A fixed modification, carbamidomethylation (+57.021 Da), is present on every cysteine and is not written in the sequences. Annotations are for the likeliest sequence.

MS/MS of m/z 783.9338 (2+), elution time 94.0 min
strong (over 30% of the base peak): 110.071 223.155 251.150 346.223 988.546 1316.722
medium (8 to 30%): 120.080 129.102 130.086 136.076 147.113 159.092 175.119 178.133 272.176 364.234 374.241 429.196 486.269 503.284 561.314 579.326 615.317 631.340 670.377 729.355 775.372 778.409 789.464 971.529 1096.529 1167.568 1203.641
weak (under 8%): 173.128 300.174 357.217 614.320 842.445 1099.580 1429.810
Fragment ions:
147.113	y1 +K
374.241	y3 +NL
503.284	y4 +E
631.340	y5 +Q
778.409	y6 +F
988.546	y8 +PL
1203.641	y10 +SQ
1316.722	y11 +L
1429.810	y12 +L
251.150	b2 +HL
364.234	b3 +L
579.326	b5 +SQ
789.464	b7 +PL
129.102	y1-18
130.086	y1-17
357.217	y3-17
614.320	y5-17
971.529	y8-17
486.269	y8-17^2
1099.580	y9-17
346.223	b3-18
561.314	b5-18
223.155	a2
615.317	PLFQE internal
729.355	PLFQEN internal
110.071	imm H
120.080	imm F
Best match: HLLSQPLFQENLK [very strong, 99%]
Modified residues: none
Calculated mass: 1565.8566 Da
Matched intensity: 83%
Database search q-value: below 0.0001
Protein: ATP-dependent RNA helicase DDX24 (Ddx24, Q9ESV0)
Protein positions: 794-806
Taxon: Mus musculus
Observed mass: 1565.853 Da
Residues whose order the peaks leave open: S4-Q5, P6-L7, N11-L12

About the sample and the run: The material is from Mus musculus. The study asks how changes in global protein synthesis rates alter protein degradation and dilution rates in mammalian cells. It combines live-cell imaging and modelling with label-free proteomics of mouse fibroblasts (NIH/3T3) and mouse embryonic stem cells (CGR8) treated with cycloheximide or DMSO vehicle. The protein sample was treated with trypsin for digestion. Recorded with HCD fragmentation (instrument: Orbitrap Exploris 480).